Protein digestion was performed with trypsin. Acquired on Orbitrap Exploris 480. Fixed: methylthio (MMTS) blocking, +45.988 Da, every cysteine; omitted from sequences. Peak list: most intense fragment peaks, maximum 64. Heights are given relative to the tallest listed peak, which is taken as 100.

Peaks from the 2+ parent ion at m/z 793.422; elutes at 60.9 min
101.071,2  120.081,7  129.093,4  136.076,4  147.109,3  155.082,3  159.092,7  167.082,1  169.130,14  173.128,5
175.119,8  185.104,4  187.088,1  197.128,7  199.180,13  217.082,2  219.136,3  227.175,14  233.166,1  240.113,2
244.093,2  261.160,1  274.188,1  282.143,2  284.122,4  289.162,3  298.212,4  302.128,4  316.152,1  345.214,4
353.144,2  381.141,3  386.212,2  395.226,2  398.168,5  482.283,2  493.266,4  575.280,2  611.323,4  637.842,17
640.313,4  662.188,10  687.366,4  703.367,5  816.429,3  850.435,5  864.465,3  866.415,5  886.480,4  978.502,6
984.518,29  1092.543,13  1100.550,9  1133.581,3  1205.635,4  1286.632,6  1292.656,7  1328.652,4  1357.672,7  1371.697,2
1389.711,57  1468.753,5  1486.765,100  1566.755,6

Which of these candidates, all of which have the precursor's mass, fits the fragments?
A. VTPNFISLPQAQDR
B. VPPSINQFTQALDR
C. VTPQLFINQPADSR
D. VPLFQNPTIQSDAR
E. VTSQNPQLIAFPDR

VPPSINQFTQALDR (B). How many b and y ions match? 2 for A, 11 for B, 2 for C, 4 for D and 2 for E.

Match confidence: 99%
Peak assignments: 101.07 Q immonium, 120.08 F immonium, 169.13 a2, 175.12 y1, 197.13 b2, 282.14 int. PPS, 395.23 int. PPSI, 703.37 y6, 850.44 y7, 978.50 y8, 984.52 b9, 1092.54 y9, 1205.64 y10, 1292.66 y11, 1371.70 y12-H2O, 1389.71 y12, 1468.75 y13-H2O, 1486.77 y13